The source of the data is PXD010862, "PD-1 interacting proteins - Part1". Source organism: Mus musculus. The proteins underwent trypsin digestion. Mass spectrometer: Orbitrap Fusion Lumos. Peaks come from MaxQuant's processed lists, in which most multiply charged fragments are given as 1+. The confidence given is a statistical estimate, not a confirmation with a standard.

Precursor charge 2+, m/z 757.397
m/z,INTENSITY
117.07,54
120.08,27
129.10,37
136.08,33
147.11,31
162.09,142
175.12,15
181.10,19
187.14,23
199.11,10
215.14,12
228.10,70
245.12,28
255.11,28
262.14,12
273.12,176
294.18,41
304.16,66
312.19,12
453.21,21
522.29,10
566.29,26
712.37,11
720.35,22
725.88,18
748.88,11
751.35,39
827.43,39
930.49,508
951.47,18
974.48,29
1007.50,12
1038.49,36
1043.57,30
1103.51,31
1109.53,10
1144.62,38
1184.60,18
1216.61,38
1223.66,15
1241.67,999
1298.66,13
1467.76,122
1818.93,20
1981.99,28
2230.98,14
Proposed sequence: [Carbamidomethyl]-SQPTLPISTIDER
Probability correct: 70%
Lower-ranked matches: nothing close
Measured neutral mass: 1512.779 Da
Fragment ions: 117.07 [a1+] | 175.12 [y1+] | 181.10 [int(PT-H2O)] | 187.14 [int(TL-CO)] | 199.11 [int(PT)] | 215.14 [int(TL)] | 245.12 [a2+] | 255.11 [b2-H2O+] | 273.12 [b2+] | 294.18 [int(PTL-H2O)] | 304.16 [y2+] | 312.19 [int(PTL)] | 453.21 [b4-H2O+] | 522.29 [y9++] | 566.29 [b5-H2O+] | 720.35 [y6+] | 748.88 [precursor-NH3++] | 930.49 [y8+] | 1043.57 [y9+] | 1144.62 [y10+] | 1223.66 [y11-H2O+] | 1241.67 [y11+]